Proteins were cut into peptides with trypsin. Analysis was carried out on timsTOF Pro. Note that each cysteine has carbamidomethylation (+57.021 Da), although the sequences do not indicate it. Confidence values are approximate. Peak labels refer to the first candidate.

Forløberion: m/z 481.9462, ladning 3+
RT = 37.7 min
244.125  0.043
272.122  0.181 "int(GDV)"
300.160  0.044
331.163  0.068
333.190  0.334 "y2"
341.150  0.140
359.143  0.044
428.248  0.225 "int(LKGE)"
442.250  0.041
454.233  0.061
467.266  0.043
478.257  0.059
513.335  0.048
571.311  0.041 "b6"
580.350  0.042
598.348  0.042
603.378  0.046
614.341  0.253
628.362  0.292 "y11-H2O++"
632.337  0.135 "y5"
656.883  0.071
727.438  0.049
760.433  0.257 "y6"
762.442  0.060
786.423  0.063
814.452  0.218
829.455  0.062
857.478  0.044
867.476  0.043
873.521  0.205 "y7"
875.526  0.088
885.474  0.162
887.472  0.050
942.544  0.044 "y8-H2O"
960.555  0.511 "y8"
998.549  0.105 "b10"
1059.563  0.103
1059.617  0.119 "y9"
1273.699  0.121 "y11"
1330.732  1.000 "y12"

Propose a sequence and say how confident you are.
#1 IGDVVSLKGEIWK [99%]